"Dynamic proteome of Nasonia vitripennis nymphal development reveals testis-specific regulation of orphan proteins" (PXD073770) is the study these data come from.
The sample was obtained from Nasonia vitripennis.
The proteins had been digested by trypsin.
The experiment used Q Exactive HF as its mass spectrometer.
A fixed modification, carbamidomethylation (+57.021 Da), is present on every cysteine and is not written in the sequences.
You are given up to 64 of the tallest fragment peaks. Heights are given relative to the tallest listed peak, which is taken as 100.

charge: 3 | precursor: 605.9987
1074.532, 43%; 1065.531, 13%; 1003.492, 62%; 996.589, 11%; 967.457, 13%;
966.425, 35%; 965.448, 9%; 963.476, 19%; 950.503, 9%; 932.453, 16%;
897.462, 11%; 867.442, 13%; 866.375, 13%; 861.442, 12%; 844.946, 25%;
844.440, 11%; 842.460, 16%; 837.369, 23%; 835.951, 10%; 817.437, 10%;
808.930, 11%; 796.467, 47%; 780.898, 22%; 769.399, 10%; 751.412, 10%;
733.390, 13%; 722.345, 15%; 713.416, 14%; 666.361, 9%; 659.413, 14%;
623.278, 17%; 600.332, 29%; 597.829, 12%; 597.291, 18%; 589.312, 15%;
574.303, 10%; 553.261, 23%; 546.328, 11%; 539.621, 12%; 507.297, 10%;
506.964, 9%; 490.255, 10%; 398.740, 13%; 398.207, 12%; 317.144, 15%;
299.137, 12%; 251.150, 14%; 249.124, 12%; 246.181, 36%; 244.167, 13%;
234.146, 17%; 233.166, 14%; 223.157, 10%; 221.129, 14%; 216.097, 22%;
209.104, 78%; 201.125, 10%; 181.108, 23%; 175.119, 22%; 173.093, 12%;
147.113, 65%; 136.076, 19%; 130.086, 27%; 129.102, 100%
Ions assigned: 147.11 [y1]; 733.39 [y6]; 861.44 [y7]; 844.44 [y14^2]; 600.33 [b5]; 713.42 [b6]; 842.46 [b7]; 129.10 [y1-H2O]; 130.09 [y1-NH3]
Peptide candidates:
1. KQETLIELQDNKTQK (90%)
PTMs: none | Elemental formula: C77H134N22O28 | Precursor mass error: +0.3 ppm | Backbone bonds with an ion: 7 of 14 | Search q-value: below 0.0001 | Source protein: t-SNARE coiled-coil homology domain-containing protein (100122560, A0A7M7HD58) | Protein positions: 148-162 | Measured neutral mass: 1814.974 Da